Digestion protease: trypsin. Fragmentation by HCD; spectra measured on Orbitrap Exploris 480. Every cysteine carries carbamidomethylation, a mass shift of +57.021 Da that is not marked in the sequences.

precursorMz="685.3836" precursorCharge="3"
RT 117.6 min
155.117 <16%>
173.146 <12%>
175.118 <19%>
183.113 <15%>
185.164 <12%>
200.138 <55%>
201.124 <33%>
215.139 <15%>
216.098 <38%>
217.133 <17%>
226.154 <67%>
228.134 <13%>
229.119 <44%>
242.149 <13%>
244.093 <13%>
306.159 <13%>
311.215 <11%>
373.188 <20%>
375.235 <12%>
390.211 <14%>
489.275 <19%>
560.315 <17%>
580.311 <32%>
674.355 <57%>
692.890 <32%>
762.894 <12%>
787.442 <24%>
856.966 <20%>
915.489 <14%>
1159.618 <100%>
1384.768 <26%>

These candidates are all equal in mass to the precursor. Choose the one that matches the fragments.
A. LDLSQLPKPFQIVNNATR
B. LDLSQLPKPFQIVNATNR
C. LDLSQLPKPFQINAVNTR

(C)

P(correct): 99%
Annotation: 175.12: y1; 390.21: y3; 489.28: y4; 560.32: y5; 674.36: y6; 787.44: y7; 915.49: y8; 1159.62: y10; 580.31: y10 2+; 1384.77: y12; 692.89: y12 2+; 856.97: y15 2+; 229.12: b2; 373.19: y3-NH3; 201.12: a2; 200.14: internal IN-CO; 216.10: internal SQ; 226.15: internal PK; 228.13: internal IN; 242.15: internal QL